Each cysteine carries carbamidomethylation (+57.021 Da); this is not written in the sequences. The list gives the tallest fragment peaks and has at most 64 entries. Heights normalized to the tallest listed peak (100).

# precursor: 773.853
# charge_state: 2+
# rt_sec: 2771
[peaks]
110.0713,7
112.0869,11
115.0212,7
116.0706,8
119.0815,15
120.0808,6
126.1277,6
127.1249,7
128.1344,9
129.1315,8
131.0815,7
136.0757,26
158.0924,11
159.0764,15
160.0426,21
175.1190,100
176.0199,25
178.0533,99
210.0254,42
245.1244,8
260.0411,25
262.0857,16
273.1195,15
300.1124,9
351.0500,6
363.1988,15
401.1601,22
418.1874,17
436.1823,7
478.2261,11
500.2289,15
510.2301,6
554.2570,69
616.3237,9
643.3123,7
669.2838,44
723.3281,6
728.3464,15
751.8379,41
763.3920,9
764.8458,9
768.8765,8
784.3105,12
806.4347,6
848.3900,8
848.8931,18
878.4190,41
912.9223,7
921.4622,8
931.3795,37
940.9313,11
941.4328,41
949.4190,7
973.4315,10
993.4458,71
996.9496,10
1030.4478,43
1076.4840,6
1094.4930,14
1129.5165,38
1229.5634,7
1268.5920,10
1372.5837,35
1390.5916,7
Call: TCRVVFDDTYDR [confident]
Modified residues: only the fixed ones
Chemical formula: C65H99N19O23S
Calculated mass: 1545.6882 Da
Backbone bonds with an ion: 10 of 11
Taxon: Mus musculus
Observed mass: 1545.691 Da
Residues the ladder does not order: Y10-D11
Annotation: 175.1190 (y1) | 554.2570 (y4) | 669.2838 (y5) | 784.3105 (y6) | 931.3795 (y7) | 1030.4478 (y8) | 1129.5165 (y9) | 643.3123 (y10^2+) | 723.3281 (y11^2+) | 262.0857 (b2) | 418.1874 (b3) | 616.3237 (b5) | 763.3920 (b6) | 878.4190 (b7) | 993.4458 (b8) | 1094.4930 (b9) | 1372.5837 (b11) | 158.0924 (y1-NH3) | 273.1195 (y2-NH3) | 436.1823 (y3-NH3) | 1268.5920 (y10-NH3) | 401.1601 (b3-NH3) | 500.2289 (b4-NH3) | 1076.4840 (b9-H2O) | 764.8458 (p-H2O^2+) | 112.0869 (R-NH3 immonium) | 120.0808 (F immonium) | 136.0757 (Y immonium)

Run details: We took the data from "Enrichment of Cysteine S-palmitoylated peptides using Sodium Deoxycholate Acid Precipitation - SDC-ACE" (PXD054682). Species listed for the study: Acyrthosiphon pisum and Mus musculus. Digestion was done with trypsin. Dissociation method: HCD.